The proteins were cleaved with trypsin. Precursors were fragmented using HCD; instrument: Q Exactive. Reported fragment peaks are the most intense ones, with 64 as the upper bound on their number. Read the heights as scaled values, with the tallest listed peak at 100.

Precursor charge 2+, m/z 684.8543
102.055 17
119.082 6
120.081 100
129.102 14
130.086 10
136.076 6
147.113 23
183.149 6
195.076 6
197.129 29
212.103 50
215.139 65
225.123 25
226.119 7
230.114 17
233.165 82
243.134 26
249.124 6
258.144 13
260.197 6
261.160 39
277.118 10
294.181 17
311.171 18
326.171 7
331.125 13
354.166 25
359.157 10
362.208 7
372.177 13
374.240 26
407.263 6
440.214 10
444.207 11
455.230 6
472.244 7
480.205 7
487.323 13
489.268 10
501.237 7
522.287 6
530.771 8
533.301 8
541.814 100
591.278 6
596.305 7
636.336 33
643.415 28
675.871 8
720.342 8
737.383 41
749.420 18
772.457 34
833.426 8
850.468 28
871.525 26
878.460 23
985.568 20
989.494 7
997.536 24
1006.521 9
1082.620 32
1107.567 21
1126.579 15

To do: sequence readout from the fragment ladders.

At charge 2+, a precursor m/z of 684.8543 gives a neutral mass of 1367.694 Da.

The y series goes from the C-terminus, and its starting value is water plus a proton (19.018):
y1 147.113: +128.095 = K
y2 294.181: +147.068 = F
y3 407.263: +113.082 = L/I
y4 522.287: +115.024 = D
y5 636.336: +114.049 = N
y6 737.383: +101.047 = T
y7 850.468: +113.085 = L/I
y8 997.536: +147.068 = F
y9 1126.579: +129.043 = E
Delta (MH+ - last y): 242.12 = a mass that would fit E + L/I, or K + N

Starting from a proton (1.007), the b series reads from the N-terminus:
b2 243.134: +242.127 = a mass that would fit E + L/I, or K + N
b3 372.177: +129.043 = E

From these steps alone: [242.127]EFLTNDLFK. I and L are not distinguished.

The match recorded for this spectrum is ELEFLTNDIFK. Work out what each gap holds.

242.127: EL, 242.127 by calculation
Total: 1367.697 Da calculated, 1367.694 Da from the precursor.

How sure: 0.99
Assignments:
m/z 147.113: y_1
m/z 294.181: y_2
m/z 407.263: y_3
m/z 522.287: y_4
m/z 636.336: y_5
m/z 737.383: y_6
m/z 850.468: y_7
m/z 997.536: y_8
m/z 1126.579: y_9
m/z 243.134: b_2
m/z 372.177: b_3
m/z 129.102: y_1-H2O
m/z 130.086: y_1-NH3
m/z 225.123: b_2-H2O
m/z 354.166: b_3-H2O
m/z 501.237: b_4-H2O
m/z 102.055: a_1
m/z 215.139: a_2
m/z 331.125: internal TND
m/z 362.208: internal FLT
m/z 444.207: internal LTND
m/z 120.081: F immonium